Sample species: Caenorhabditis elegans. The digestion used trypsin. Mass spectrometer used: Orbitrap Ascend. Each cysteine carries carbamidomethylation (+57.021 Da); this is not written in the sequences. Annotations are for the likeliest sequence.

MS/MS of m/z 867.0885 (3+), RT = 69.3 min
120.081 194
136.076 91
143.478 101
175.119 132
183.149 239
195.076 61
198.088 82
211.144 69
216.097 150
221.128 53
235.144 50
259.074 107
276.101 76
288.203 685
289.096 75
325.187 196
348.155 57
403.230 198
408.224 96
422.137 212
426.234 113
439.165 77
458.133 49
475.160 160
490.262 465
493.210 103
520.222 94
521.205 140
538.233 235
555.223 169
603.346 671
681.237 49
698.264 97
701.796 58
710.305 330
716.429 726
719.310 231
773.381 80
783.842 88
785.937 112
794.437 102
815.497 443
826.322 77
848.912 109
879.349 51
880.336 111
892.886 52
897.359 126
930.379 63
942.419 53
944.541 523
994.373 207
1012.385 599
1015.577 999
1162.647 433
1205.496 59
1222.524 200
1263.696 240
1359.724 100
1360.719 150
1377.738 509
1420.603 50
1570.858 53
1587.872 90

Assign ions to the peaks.
y9 (1015.577) | y6 (716.429) | y2 (288.203) | y5 (603.346) | b8 (1012.385) | y8 (944.541) | y12 (1377.738) | y4 (490.262) | y7 (815.497) | y10 (1162.647) | y11 (1263.696) | PI-CO internal (183.149) | b4 (538.233) | b3-NH3 (422.137) | b8-H2O (994.373) | b10 (1222.524) | y3 (403.230) | PIN internal (325.187) | F immonium (120.081) | CQAD internal (475.160) | y12-NH3 (1360.719) | NT internal (216.097) | b4-NH3 (521.205) | y1 (175.119) | b7 (897.359) | PINT internal (426.234) | b7-NH3 (880.336) | b2-NH3 (259.074) | y14^2 (794.437) | y12-H2O (1359.724) | b5 (698.264) | b4-H2O (520.222) | Y immonium (136.076) | y14 (1587.872) | NT-H2O internal (198.088) | b3 (439.165) | b6 (826.322) | b2 (276.101) | CQ internal (289.096) | PI internal (211.144) | b10-NH3 (1205.496) | FAE internal (348.155) | y14-NH3 (1570.858) | b7-H2O (879.349) | b5-NH3 (681.237)

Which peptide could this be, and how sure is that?
QM[Oxidation]YVCQADPINTFAEVLISDLR [confident, 99%]

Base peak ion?
The signal at m/z 1015.577 is annotated y9: the last 9 residues (AEVLISDLR), charge 1+.

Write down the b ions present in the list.
b2, b3, b4, b5, b6, b7, b8 and b10.